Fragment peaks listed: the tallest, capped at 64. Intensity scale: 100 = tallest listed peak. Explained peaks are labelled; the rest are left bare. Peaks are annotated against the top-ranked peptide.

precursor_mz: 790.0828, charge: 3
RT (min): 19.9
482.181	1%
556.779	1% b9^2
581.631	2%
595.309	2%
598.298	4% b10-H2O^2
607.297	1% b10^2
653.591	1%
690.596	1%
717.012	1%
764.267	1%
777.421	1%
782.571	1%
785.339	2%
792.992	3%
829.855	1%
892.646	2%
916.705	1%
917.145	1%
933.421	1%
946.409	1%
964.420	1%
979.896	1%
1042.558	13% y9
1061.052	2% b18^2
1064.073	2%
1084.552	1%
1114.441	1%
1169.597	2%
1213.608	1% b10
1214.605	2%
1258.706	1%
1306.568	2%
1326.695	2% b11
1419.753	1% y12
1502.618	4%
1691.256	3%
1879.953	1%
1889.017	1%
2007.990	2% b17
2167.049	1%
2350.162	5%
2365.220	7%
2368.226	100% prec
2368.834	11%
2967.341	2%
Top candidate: [Carbamidomethyl]-GQPREPQVYTLPPSRDELTK, speculative / GQPRE[Carbamidomethyl]PQVYTLPPSRDELTK, speculative

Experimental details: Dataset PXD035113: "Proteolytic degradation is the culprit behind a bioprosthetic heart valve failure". Taxonomy: Homo sapiens. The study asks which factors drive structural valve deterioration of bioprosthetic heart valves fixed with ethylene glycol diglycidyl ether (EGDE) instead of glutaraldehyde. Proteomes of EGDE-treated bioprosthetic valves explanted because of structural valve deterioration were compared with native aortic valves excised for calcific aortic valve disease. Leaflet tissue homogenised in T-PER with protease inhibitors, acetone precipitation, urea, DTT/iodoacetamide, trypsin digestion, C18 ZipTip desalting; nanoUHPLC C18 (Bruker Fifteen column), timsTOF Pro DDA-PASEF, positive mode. Protein cleavage by trypsin.